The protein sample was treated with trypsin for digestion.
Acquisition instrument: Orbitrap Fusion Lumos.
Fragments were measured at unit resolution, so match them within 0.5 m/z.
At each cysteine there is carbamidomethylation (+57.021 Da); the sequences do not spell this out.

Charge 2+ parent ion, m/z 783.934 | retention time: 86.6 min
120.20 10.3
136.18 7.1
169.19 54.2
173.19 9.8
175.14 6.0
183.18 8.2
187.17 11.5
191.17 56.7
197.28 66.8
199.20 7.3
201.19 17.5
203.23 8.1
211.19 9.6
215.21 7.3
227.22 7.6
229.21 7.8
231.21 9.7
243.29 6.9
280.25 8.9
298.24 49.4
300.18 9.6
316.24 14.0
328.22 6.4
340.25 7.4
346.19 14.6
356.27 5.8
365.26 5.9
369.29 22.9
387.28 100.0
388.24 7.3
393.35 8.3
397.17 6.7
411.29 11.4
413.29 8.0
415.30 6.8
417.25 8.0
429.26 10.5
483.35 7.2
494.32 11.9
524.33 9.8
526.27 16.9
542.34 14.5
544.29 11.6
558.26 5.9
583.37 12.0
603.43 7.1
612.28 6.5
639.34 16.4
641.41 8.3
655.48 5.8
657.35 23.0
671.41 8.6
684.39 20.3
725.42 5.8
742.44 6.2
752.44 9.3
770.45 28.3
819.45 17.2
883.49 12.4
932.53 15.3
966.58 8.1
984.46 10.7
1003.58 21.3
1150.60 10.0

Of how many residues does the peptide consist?
Residue count: 15.

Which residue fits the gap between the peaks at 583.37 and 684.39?
Delta = 101.02; match: threonine (T) (residue mass 101.05).

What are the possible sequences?
EVEGELLITPVPVTA - very strong

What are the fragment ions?
y2 = 191.17 | y4 = 387.28 | y6 = 583.37 | y7 = 684.39 | b2 = 229.21 | b4 = 415.30 | b5 = 544.29 | b6 = 657.35 | b7 = 770.45 | b8 = 883.49 | b9 = 984.46 | y2-H2O = 173.19 | y4-H2O = 369.29 | b2-H2O = 211.19 | b3-H2O = 340.25 | b4-H2O = 397.17 | b5-H2O = 526.27 | b6-H2O = 639.34 | b7-H2O = 752.44 | b9-H2O = 966.58 | a2 = 201.19 | a7 = 742.44 | y4 M+1 = 388.24

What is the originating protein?
Uncharacterized protein (SPN3US_0108, G5DEK1), residues 78 to 92.

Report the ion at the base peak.
The identity of the m/z 387.28 peak is y4: the last 4 residues (PVTA), charge 1+.

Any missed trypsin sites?
Count: 0.